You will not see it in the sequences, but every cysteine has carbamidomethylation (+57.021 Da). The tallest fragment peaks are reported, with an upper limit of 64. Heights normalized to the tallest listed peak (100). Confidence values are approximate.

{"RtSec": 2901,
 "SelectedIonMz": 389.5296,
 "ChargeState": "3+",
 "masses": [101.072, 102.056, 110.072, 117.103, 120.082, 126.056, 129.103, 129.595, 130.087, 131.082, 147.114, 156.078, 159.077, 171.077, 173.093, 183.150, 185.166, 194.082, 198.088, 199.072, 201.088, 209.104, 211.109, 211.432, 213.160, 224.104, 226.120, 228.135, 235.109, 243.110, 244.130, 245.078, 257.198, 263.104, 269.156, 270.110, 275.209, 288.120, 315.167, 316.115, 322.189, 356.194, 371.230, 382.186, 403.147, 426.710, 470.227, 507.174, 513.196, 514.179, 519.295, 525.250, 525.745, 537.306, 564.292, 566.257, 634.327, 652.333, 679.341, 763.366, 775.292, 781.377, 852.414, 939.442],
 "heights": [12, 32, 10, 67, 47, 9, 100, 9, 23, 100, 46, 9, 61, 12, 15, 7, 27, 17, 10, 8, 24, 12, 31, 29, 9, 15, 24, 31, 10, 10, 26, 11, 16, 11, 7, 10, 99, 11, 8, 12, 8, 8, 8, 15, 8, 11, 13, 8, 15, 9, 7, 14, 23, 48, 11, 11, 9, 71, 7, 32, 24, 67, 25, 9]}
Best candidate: VQSAEDFDKK
Confidence: very strong
Monoisotopic mass: 1165.5615 Da
Precursor mass error: +4.7 ppm
Intensity explained: 75%
Backbone bonds with an ion: 7 of 9
Protein match: GEO01508p1 (Dmel\CG8993, Q9W022)
Residues: 37-46
Protein's organism: Drosophila melanogaster
Observed mass: 1165.567 Da
Stretches of unproven order: V1-Q2, F7-D8
Annotated peaks:
y1	147.114
y2	275.209
y4	537.306
y4++	269.156
y5	652.333
y6	781.377
y7	852.414
y7++	426.710
y8	939.442
y8++	470.227
b2	228.135
b3	315.167
y1-H2O	129.103
y1-NH3	130.087
y2-H2O	257.198
y2-NH3++	129.595
y4-H2O	519.295
y5-H2O	634.327
y6-H2O	763.366
y6-H2O++	382.186
y9-H2O++	525.250
y9-NH3++	525.745
b2-NH3	211.109
SA-CO internal	131.082
SA internal	159.077
AE-CO internal	173.093
AE internal	201.088
DF-CO internal	235.109
DK internal	244.130
ED internal	245.078
DF internal	263.104
SAE-H2O internal	270.110
SAE internal	288.120
AED internal	316.115
SAED internal	403.147
EDFD internal	507.174
Q immonium	101.072
E immonium	102.056
F immonium	120.082

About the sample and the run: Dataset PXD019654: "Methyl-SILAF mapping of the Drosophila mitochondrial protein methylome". Organism of origin: Drosophila melanogaster. The enzyme used for digestion was trypsin. Fragmentation was done with HCD.